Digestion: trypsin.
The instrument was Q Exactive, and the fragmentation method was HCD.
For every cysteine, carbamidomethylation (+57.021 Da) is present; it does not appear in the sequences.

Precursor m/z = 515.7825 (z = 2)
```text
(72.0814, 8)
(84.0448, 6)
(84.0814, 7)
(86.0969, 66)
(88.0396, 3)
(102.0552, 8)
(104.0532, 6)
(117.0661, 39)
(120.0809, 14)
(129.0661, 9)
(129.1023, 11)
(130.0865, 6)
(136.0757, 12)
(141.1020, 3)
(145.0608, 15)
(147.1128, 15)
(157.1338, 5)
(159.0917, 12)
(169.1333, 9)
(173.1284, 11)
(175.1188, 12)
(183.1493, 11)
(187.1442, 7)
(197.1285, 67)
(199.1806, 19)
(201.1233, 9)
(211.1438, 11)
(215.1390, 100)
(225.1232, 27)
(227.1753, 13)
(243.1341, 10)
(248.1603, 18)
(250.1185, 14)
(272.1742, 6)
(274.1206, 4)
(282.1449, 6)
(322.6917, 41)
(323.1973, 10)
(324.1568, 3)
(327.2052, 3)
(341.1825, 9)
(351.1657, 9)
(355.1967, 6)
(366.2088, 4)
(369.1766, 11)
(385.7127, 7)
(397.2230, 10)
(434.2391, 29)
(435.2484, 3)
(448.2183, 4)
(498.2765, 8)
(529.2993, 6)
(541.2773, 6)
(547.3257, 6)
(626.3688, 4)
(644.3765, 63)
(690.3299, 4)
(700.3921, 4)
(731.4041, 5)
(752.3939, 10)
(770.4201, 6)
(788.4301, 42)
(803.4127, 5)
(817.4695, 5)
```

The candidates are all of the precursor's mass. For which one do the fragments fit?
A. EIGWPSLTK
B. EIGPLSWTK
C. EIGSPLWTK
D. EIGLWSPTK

Final answer: C, EIGSPLWTK. b and y ions matched to peaks: 6 for A, 7 for B, 10 for C and 6 for D.

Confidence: 99%
Interpreted peaks: immonium E-H2O = 84.0448 | immonium K-NH3 = 84.0814 | immonium L/I = 86.0969 | a1 = 102.0552 | int GS-CO = 117.0661 | y1-H2O = 129.1023 | y1-NH3 = 130.0865 | int GS = 145.0608 | y1 = 147.1128 | immonium W = 159.0917 | int PL-CO = 183.1493 | int PL = 211.1438 | a2 = 215.1390 | b2-H2O = 225.1232 | b2 = 243.1341 | y2 = 248.1603 | b3-H2O = 282.1449 | y5 2+ = 322.6917 | int IGSP = 355.1967 | y6 2+ = 366.2088 | b4-H2O = 369.1766 | y7-H2O 2+ = 385.7127 | int PLW = 397.2230 | y3 = 434.2391 | y4 = 547.3257 | y5-H2O = 626.3688 | y5 = 644.3765 | y6 = 731.4041 | y7-H2O = 770.4201 | y7 = 788.4301